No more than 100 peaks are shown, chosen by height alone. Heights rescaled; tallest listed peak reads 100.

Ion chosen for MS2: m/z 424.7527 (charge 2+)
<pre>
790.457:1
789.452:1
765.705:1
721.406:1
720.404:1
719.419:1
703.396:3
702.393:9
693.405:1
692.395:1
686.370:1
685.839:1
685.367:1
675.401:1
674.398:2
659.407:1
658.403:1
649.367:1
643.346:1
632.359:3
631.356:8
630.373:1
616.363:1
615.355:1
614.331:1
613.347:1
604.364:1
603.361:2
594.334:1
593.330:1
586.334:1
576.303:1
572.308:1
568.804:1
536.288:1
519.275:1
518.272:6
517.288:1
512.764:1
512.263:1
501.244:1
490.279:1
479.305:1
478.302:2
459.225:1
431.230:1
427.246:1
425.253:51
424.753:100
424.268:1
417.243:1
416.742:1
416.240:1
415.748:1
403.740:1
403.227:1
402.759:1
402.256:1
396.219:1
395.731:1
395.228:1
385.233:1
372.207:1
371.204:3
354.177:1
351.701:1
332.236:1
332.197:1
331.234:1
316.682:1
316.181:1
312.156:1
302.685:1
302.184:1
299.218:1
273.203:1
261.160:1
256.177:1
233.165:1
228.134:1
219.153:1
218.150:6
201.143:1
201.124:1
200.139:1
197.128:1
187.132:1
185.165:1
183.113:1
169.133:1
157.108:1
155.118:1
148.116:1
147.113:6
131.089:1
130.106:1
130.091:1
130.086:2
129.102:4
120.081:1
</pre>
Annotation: 147.113 = y1 +K; 218.150 = y2 +A; 331.234 = y3 +I; 478.302 = y4 +F; 593.330 = y5 +D; 692.395 = y6 +V; 256.177 = b2 +RV; 371.204 = b3 +D; 518.272 = b4 +F; 631.356 = b5 +I; 316.181 = b5(2+); 702.393 = b6 +A; 351.701 = b6(2+); 129.102 = y1-H2O; 130.086 = y1-NH3; 200.139 = y2-H2O; 201.124 = y2-NH3; 576.303 = y5-NH3; 354.177 = b3-NH3; 501.244 = b4-NH3; 613.347 = b5-H2O; 614.331 = b5-NH3; 685.367 = b6-NH3; 490.279 = a4; 603.361 = a5; 674.398 = a6; 415.748 = precursor-H2O(2+); 416.240 = precursor-NH3(2+); 424.753 = precursor(2+); 233.165 = int. FI-CO; 261.160 = int. FI; 332.197 = int. FIA; 120.081 = Imm-F; 130.106 = y1-H2O 13C; 131.089 = y1-NH3 13C; 148.116 = y1 13C; 201.143 = y2-H2O 13C; 219.153 = y2 13C; 316.682 = b5(2+) 13C; 332.236 = y3 13C; 372.207 = b3 13C; 416.742 = precursor-NH3(2+) 13C; 417.243 = precursor-NH3(2+) 13C2; 425.253 = precursor(2+) 13C; 479.305 = y4 13C; 519.275 = b4 13C; 594.334 = y5 13C; 604.364 = a5 13C; 632.359 = b5 13C; 675.401 = a6 13C; 686.370 = b6-NH3 13C; 693.405 = y6 13C; 703.396 = b6 13C
Assignment: RVDFIAK
P(correct): 99%
Mods: none; Chemical formula: C39H65N11O10; Theoretical neutral mass: 847.4916 Da; Mass error: -0.9 ppm; Neutral mass: 847.491 Da; Order not fixed by the main ion series: none

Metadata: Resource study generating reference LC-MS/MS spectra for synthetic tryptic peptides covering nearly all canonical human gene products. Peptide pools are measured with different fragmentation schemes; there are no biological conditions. Recorded for this sample: run type: standard. Fragmentation method: HCD. Material: synthetic peptides.